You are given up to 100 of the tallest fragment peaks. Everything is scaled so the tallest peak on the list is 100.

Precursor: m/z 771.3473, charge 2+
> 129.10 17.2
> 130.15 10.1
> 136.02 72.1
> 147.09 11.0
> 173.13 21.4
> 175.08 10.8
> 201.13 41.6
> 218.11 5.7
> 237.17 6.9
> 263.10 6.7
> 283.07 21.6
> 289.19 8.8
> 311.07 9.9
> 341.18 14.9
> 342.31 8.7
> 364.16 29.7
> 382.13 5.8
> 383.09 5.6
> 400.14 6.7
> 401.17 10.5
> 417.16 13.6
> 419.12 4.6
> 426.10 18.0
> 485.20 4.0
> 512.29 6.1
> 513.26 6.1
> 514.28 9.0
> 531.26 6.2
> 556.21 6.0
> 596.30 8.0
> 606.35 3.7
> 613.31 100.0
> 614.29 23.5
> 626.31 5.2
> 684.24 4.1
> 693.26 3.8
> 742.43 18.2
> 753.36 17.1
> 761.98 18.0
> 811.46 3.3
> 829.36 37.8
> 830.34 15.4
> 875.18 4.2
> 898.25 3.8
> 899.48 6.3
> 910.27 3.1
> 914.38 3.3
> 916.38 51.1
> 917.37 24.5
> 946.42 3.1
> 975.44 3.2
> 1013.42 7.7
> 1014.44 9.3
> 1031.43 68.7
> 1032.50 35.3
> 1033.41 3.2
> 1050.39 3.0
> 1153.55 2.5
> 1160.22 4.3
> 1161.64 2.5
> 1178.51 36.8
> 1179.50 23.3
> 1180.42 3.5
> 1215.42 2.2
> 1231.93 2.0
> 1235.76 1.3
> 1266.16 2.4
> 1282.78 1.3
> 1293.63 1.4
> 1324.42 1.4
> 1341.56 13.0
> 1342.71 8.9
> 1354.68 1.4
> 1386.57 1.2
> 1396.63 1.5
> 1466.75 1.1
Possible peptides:
1) AEYFDSSEPVQNR [confident]
Formula: C66H96N18O25; Monoisotopic mass: 1540.6794 Da; Precursor error: +0.4 ppm; From protein: Pre-mRNA-splicing factor SYF1 (xab2.L, A0JPH9); Species: Xenopus laevis; Order not shown by the fragments: A1-E2, P9-V10
Fragment assignments: 613.31 y5 | 136.02 immonium Y | 1031.43 y9 | 916.38 y8 | 201.13 b2 | 829.36 y7 | 1178.51 y10 | 1032.50 y9+i | 364.16 b3 | 917.37 y8+i | 614.29 y5+i | 1179.50 y10+i | 173.13 a2 | 742.43 y6 | 830.34 y7+i | 417.16 y3 | 1341.56 y11 | 175.08 y1 | 1014.44 y9-NH3 | 1342.71 y11+i | 289.19 y2 | 596.30 y5-NH3 | 1013.42 y9-H2O | 400.14 y3-NH3 | 899.48 y8-NH3 | 626.31 b5 | 811.46 y7-H2O

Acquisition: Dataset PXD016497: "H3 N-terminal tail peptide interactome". This sample is of Xenopus laevis origin. The digest was prepared with trypsin. The measurements used Orbitrap Fusion as the mass spectrometer and HCD for fragmentation. The fragment scans are low resolution (about ±0.5 m/z).